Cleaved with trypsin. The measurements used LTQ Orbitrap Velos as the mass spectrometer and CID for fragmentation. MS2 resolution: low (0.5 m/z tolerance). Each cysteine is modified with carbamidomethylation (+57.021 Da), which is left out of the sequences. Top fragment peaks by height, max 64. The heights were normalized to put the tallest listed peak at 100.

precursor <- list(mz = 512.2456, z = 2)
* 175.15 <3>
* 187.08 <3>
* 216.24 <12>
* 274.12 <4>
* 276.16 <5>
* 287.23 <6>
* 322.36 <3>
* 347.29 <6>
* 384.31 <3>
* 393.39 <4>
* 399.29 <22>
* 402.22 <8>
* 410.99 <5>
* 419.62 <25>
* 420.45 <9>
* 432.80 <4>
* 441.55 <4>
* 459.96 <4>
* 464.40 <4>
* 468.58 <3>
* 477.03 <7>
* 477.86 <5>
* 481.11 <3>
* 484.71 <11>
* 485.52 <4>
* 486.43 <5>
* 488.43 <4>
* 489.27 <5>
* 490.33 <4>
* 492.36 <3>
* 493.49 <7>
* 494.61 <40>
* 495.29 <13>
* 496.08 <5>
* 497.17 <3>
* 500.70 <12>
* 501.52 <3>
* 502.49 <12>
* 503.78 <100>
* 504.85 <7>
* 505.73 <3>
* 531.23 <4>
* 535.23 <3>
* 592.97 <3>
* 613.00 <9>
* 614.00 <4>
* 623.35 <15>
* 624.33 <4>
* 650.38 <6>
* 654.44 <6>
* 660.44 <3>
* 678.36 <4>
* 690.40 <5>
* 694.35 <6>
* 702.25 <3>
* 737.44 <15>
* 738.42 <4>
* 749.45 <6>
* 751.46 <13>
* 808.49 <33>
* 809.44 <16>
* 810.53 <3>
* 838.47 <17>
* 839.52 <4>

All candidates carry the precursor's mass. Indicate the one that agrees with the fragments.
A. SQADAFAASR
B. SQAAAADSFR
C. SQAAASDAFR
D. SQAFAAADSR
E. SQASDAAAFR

SQASDAAAFR, candidate E. Matched b and y ions: 8 for A, 9 for B, 9 for C, 7 for D and 13 for E.

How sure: 99%
Fragment ions:
m/z 175.15: y1
m/z 322.36: y2
m/z 393.39: y3
m/z 464.40: y4
m/z 650.38: y6
m/z 737.44: y7
m/z 808.49: y8
m/z 216.24: b2
m/z 287.23: b3
m/z 489.27: b5
m/z 738.42: y7 isotope
m/z 809.44: y8 isotope